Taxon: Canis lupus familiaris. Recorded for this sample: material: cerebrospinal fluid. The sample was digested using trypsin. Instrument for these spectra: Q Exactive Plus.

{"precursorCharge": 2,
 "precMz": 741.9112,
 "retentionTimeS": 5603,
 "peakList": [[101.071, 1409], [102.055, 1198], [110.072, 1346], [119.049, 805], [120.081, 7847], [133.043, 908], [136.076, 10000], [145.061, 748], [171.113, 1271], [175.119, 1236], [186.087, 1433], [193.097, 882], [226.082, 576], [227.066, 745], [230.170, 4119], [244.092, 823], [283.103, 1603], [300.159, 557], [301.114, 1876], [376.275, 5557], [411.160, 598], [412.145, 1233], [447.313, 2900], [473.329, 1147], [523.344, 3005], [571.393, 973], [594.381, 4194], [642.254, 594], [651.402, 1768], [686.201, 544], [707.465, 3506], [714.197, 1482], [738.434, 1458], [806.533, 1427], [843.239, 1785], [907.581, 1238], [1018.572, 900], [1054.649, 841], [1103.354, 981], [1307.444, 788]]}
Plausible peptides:
1. QDGQFTVLFAK(+229.16) (0.99)
Modified residues: a TMT 6/10/11-plex tag on K11; Elemental formula: C66[13C]4H108N15[15N]O19; Monoisotopic mass: 1481.8081 Da; Precursor error: -0.2 ppm; Protein match: Alpha-2-HS-glycoprotein (AHSG, A0A8C0P2U0); Organism: Canis lupus; Precursor neutral mass: 1481.808 Da
Labelled peaks: y(1) (376.275), y(2) (447.313), y(3) (594.381), y(4) (707.465), y(5) (806.533), y(6) (907.581), y(7) (1054.649), b(2) (244.092), b(3) (301.114), b(2)-H2O (226.082), b(2)-NH3 (227.066), b(3)-H2O (283.103), b(4)-H2O (411.160), b(4)-NH3 (412.145), a(1) (101.071), int(GQ) (186.087), imm F (120.081), whole tag (230.170)